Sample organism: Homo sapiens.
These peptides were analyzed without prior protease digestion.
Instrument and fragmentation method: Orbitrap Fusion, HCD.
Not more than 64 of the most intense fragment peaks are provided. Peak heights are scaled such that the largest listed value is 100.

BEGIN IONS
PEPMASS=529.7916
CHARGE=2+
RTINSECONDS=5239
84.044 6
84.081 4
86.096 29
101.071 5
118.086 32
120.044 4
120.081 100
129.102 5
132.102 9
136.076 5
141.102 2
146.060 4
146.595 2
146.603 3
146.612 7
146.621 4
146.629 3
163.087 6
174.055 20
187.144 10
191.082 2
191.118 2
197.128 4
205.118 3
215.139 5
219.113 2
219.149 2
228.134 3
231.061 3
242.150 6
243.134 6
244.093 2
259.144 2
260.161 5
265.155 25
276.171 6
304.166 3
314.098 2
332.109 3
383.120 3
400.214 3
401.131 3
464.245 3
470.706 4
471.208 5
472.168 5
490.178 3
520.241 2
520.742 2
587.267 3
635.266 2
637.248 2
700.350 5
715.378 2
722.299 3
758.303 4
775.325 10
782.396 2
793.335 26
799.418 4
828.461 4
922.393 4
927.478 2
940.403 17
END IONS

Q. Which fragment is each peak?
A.
- imm(L/I), 86.096
- a2, 187.144
- y1, 132.102
- y2-NH3, 243.134
- imm(E-H2O), 84.044
- y2-H2O, 242.150
- imm(Q), 101.071
- b6, 700.350
- b2, 215.139
- y2, 260.161
- b7, 799.418
- b2-H2O, 197.128
- b5, 587.267
- b8, 927.478
- b7-NH3, 782.396

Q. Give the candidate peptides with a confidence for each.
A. TLENELVQL
Confidence: 99%
Alternatives: none found

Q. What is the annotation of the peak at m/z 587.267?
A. At m/z 587.267 the ion is b5, which denotes the first 5 residues (TLENE), charge 1+.

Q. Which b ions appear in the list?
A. b2, b5, b6, b7 and b8.